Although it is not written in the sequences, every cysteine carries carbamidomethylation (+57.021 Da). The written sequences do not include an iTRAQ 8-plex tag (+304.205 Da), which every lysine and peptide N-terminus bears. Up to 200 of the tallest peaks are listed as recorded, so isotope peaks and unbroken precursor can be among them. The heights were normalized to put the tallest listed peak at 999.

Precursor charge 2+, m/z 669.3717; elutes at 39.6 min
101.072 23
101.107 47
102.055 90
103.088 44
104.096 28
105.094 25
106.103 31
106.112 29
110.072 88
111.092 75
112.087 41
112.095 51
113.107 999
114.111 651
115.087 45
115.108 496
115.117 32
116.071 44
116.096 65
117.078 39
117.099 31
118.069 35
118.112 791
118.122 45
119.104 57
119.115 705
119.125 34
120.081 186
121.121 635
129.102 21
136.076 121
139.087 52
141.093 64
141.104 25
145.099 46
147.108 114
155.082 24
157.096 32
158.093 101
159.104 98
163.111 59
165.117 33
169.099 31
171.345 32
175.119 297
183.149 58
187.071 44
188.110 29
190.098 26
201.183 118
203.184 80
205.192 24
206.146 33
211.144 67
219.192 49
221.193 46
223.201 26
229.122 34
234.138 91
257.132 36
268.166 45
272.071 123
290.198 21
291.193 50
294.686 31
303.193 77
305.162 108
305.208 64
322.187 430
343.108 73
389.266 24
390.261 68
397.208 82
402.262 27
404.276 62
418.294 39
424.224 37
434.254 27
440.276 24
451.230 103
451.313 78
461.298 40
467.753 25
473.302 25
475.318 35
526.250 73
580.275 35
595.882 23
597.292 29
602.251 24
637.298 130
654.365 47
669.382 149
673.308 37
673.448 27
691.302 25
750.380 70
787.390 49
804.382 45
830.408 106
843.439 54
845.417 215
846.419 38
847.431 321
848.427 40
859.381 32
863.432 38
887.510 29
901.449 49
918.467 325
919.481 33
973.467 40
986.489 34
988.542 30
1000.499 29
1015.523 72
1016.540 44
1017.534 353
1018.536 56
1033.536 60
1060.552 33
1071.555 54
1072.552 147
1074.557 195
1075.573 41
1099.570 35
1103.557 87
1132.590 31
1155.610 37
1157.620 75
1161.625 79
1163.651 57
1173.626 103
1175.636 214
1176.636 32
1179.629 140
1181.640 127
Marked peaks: 175.119 y1; 322.187 y2; 451.230 y3; 580.275 y4; 637.298 y5; 750.380 y6; 863.432 y7; 404.276 b1; 475.318 b2; 887.510 b6; 1016.540 b7; 158.093 y1-NH3; 305.162 y2-NH3; 845.417 y7-H2O; 102.055 imm E; 112.087 imm R-NH3; 113.107 tag reporter; 114.111 tag reporter; 115.108 tag reporter; 115.117 tag reporter; 118.112 tag reporter; 118.122 tag reporter; 119.104 tag reporter; 119.115 tag reporter; 121.121 tag reporter; 846.419 y7-H2O isotope
Sequences that fit:
* VAP[Oxidation]LGEEFR 0.60
* something else 0.40
Neutral mass: 1336.729 Da

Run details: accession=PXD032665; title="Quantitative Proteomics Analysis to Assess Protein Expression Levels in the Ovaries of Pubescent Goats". Species: Capra hircus. The proteins were cleaved with trypsin. Data were collected on Q Exactive HF.